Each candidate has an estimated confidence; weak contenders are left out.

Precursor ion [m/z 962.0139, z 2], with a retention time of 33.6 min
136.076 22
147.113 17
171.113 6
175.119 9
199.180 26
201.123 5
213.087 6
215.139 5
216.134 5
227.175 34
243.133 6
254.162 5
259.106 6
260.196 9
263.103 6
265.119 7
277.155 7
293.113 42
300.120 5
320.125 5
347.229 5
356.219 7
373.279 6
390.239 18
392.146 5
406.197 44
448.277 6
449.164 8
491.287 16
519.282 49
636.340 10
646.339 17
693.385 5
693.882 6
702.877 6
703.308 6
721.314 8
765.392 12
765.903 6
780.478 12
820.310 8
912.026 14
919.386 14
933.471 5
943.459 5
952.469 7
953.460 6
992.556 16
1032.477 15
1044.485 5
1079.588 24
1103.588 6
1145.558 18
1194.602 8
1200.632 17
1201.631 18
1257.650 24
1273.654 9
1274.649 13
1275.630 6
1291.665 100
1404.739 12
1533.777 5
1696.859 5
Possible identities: {"IIYELPDSPDGNHVLLK": "99%"}
Chemical formula: C88H139N21O27
Cleavages seen: 11 of 16
Fragment assignments:
mz,ion
1291.67,y12
519.28,b4
406.20,IYE internal
293.11,YE internal
227.18,b2
199.18,a2
1079.59,y10
136.08,imm. Y
390.24,b3
646.34,y12++
147.11,y1
992.56,y9
491.29,a4
1274.65,y12-NH3
1404.74,y13
780.48,y7
260.20,y2
1273.65,y12-H2O
1194.60,y11
277.16,IY internal
265.12,YE-CO internal
243.13,EL internal
693.88,y13-H2O++
702.88,y13++
373.28,y3
213.09,PD internal
300.12,PDS internal
1696.86,y15
1533.78,y14
215.14,EL-CO internal

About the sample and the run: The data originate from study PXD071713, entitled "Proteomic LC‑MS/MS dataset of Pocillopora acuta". Organism(s): Pocillopora acuta. Recorded for this sample: material: whole larvae (pool of 10); time: planula larva. Digestion enzyme: trypsin. The instrument was Q Exactive HF, and the fragmentation method was HCD.